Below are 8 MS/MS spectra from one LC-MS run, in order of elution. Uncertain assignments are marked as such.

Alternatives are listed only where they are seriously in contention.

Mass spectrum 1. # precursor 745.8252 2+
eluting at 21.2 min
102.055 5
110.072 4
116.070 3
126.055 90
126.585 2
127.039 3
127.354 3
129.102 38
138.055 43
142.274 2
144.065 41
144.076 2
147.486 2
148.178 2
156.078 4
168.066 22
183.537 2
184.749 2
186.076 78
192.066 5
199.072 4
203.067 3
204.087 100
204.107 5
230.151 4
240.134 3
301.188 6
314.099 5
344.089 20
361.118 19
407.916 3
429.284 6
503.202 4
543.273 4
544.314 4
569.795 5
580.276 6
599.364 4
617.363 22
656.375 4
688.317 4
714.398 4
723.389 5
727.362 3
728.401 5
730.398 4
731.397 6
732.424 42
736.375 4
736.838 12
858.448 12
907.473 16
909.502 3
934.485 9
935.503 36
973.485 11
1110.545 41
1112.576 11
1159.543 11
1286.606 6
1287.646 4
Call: DSEGEDGAWDKGPK (probable)
Elemental formula: C62H91N17O26
Precursor mass error: +2.5 ppm
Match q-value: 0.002
Order not fixed by the main ion series: G4-E5, G7-A8, G12-K14
Annotation: 301.188 = y3, 429.284 = y4, 544.314 = y5, 730.398 = y6, 858.448 = y8, 973.485 = y9, 1159.543 = y11, 580.276 = y11++, 688.317 = y13++, 203.067 = b2, 129.102 = y1-H2O, 314.099 = b3-H2O, 102.055 = imm E

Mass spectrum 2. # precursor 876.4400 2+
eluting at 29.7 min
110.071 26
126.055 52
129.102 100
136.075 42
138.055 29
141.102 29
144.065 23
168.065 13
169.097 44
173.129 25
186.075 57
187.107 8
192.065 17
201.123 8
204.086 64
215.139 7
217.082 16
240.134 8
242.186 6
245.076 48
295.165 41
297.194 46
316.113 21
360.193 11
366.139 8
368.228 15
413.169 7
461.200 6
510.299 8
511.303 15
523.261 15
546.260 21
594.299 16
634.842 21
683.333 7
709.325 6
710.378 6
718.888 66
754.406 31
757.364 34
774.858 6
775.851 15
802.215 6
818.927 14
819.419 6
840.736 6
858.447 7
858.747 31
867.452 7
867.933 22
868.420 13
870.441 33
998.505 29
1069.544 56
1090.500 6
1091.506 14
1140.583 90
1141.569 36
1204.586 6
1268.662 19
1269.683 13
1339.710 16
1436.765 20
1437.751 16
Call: DEAPAKAAQLYANRYA (secure)
Elemental formula: C77H118N22O25
Precursor mass error: +0.9 ppm
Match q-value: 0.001
Order not fixed by the main ion series: N13-A16
Annotation: 523.261 = y4, 594.299 = y5, 757.364 = y6, 870.441 = y7, 998.505 = y8, 1069.544 = y9, 1140.583 = y10, 1268.662 = y11, 634.842 = y11++, 1339.710 = y12, 1436.765 = y13, 718.888 = y13++, 754.406 = y14++, 818.927 = y15++, 245.076 = b2, 316.113 = b3, 413.169 = b4, 683.333 = b7, 710.378 = y13-NH3++, 1141.569 = b11-NH3, 217.082 = a2, 867.933 = prec-NH3++, 141.102 = int(AP-CO), 169.097 = int(AP), 240.134 = int(APA), 297.194 = int(PAK), 368.228 = int(APAK), 136.075 = imm Y

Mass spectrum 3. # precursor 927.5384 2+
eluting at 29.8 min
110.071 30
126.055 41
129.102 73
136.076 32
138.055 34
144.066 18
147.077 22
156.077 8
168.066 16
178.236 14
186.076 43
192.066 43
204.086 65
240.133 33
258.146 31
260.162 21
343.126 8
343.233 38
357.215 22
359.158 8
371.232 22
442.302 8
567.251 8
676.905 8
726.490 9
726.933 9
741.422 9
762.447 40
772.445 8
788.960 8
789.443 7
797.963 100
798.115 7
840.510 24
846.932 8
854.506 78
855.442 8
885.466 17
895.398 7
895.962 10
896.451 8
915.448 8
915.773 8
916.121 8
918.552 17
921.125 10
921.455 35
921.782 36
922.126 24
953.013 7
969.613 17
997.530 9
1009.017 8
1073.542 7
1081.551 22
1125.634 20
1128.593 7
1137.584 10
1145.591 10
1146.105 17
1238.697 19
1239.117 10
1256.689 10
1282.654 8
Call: LSGLVKKDKPGLDTAALQ (secure)
Elemental formula: C82H144N22O26
Precursor mass error: +0.0 ppm
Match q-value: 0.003
Order not fixed by the main ion series: L1-G3, V5-K6, D8-K9, P10-T14
Annotation: 147.077 = y1, 260.162 = y2, 885.466 = y9, 1128.593 = y11, 1256.689 = y12, 258.146 = b3, 371.232 = b4, 726.490 = b7, 969.613 = b9, 726.933 = b14++, 762.447 = b15++, 797.963 = b16++, 854.506 = b17++, 240.133 = b3-H2O, 788.960 = b16-H2O++, 343.233 = a4, 357.215 = int(SGLV), 359.158 = int(DTAA)

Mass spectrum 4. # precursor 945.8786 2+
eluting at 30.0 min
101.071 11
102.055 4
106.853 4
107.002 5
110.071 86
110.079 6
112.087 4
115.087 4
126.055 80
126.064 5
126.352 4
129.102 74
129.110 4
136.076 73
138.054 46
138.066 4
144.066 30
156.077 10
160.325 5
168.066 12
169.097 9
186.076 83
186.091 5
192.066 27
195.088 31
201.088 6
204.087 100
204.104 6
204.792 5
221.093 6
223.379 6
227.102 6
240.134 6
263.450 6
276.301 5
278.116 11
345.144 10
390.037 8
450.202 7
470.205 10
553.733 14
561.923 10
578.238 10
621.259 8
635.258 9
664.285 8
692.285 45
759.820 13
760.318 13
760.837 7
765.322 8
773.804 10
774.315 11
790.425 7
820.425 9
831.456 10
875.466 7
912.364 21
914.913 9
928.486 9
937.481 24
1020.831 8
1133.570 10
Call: HGYGYGGYGHGYGGYYY (favoured)
Annotation: 345.144 = y2, 195.088 = b2, 578.238 = b5, 635.258 = b6, 692.285 = b7, 912.364 = b9, 553.733 = b11++, 773.804 = b15++, 664.285 = a7, 278.116 = int(GYG), 110.071 = imm H, 136.076 = imm Y

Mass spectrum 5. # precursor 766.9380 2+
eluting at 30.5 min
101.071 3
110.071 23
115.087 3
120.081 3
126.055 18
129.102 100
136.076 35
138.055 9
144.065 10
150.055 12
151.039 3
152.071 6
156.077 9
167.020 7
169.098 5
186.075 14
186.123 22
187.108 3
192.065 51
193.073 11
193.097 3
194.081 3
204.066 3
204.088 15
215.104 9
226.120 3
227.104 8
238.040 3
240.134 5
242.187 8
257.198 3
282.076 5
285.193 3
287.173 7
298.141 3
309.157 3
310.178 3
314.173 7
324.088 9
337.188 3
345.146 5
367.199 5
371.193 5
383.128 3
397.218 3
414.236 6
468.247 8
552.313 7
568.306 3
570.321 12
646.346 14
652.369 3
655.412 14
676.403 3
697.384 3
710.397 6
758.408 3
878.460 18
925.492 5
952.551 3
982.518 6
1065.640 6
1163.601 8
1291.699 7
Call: LKKGLDPEALTGKY (secure)
Elemental formula: C70H117N17O21
Precursor mass error: +0.3 ppm
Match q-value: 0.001
Order not fixed by the main ion series: G4-D6, P7-E8
Annotation: 310.178 = y2, 367.199 = y3, 468.247 = y4, 652.369 = y6, 878.460 = y8, 1163.601 = y11, 1291.699 = y12, 646.346 = y12++, 710.397 = y13++, 242.187 = b2, 655.412 = b6, 952.551 = b9, 1065.640 = b10, 676.403 = b13++, 287.173 = int(TGK), 298.141 = int(PEA), 314.173 = int(EAL), 414.236 = int(KGLD), 136.076 = imm Y

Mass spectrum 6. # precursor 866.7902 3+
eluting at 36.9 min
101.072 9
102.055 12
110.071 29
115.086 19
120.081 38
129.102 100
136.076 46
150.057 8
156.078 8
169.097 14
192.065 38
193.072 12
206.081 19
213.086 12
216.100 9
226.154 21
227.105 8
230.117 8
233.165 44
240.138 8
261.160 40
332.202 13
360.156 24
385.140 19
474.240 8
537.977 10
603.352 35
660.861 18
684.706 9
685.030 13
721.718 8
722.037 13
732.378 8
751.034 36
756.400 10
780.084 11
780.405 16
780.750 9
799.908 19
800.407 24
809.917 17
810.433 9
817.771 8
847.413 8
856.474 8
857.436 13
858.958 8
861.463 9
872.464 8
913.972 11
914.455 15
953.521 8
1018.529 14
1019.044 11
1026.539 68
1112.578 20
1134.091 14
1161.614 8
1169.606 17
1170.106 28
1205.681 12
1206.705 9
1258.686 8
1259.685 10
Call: FLASQPKIDYDDKGFPLGQRRF (probable)
Elemental formula: C120H180N32O33
Precursor mass error: +3.7 ppm
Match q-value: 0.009
Order not fixed by the main ion series: S4-Q5, P6-K7, Y10-D11, K13-F22
Annotation: 1205.681 = y10, 603.352 = y10++, 660.861 = y11++, 799.908 = y13++, 857.436 = y14++, 913.972 = y15++, 1026.539 = y17++, 1134.091 = y19++, 1169.606 = y20++, 817.771 = y21+++, 261.160 = b2, 332.202 = b3, 856.474 = y7-NH3, 233.165 = a2, 101.072 = imm Q, 120.081 = imm F, 136.076 = imm Y, 800.407 = y13++ 13C, 1170.106 = y20++ 13C

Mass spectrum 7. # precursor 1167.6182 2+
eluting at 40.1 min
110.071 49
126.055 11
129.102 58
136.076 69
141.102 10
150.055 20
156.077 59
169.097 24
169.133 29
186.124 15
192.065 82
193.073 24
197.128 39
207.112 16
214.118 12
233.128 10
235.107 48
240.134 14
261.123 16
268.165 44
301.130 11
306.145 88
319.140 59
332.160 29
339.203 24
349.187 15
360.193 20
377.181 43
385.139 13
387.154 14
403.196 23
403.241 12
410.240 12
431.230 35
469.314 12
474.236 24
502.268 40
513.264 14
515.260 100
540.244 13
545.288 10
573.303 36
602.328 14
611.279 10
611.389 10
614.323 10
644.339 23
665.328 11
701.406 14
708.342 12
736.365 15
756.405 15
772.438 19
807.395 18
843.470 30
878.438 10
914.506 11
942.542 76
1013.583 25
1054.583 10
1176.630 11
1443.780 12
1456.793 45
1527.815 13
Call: YAAAPVAYAPAYAAKVAAVPVYH (secure)
Elemental formula: C113H164N26O28
Precursor mass error: +0.4 ppm
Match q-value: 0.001
Order not fixed by the main ion series: Y1-A2, P10-V16, P20-V21
Annotation: 156.077 = y1, 319.140 = y2, 515.260 = y4, 614.323 = y5, 756.405 = y7, 1456.793 = y14, 1527.815 = y15, 235.107 = b2, 306.145 = b3, 377.181 = b4, 474.236 = b5, 573.303 = b6, 644.339 = b7, 807.395 = b8, 878.438 = b9, 301.130 = y2-H2O, 207.112 = a2, 349.187 = a4, 141.102 = int(AP-CO), 169.097 = int(AP), 169.133 = int(PV-CO), 197.128 = int(PV), 214.118 = int(AAA), 240.134 = int(AAP), 268.165 = int(APV), 332.160 = int(YAP), 339.203 = int(AAPV), 360.193 = int(PVY), 403.196 = int(AYAP), 431.230 = int(PVAY), 502.268 = int(PVAYA), 602.328 = int(PAYAAK), 110.071 = imm H, 136.076 = imm Y

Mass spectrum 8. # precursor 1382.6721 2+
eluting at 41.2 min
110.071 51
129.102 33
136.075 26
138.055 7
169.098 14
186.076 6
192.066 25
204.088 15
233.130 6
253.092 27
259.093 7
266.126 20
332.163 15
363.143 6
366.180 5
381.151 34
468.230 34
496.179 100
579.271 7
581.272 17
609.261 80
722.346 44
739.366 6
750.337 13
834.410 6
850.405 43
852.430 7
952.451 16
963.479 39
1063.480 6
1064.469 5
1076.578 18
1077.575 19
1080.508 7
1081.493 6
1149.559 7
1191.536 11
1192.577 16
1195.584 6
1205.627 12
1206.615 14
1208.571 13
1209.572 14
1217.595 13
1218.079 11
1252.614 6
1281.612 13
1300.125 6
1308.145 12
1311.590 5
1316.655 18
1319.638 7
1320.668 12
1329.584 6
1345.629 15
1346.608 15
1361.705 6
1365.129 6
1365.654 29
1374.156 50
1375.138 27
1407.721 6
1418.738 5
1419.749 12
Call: DQHDILQLLENVHQQNQNQHQAN (probable)
Elemental formula: C114H178N40O41
Precursor mass error: +8.1 ppm
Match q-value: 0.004
Order not fixed by the main ion series: D1-H3, H13-Q14, Q15-H20, Q21-A22
Annotation: 332.163 = y3, 1081.493 = y9, 1346.608 = y11, 1192.577 = y20++, 381.151 = b3, 496.179 = b4, 609.261 = b5, 722.346 = b6, 850.405 = b7, 963.479 = b8, 1076.578 = b9, 1205.627 = b10, 1319.638 = b11, 1418.738 = b12, 1316.655 = b22++, 1064.469 = y9-NH3, 1329.584 = y11-NH3, 1252.614 = y21-NH3++, 363.143 = b3-H2O, 1208.571 = b20-NH3++, 1308.145 = b22-NH3++, 581.272 = a5, 1374.156 = prec-NH3++, 253.092 = int(HD), 266.126 = int(QH), 110.071 = imm H, 1077.575 = b9 13C

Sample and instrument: Source organism: Diaphorina citri. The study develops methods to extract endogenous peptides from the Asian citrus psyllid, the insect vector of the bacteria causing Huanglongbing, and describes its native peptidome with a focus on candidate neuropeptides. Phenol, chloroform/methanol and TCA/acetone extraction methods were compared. Peptides extracted with phenol, chloroform/methanol or TCA/acetone methods, separated by centrifugal ultrafiltration, desalted, and analysed by high-resolution LC-MS/MS on an Orbitrap Fusion Lumos. Protease treatment was omitted before the peptides were measured. MS/MS acquired on Orbitrap Fusion Lumos.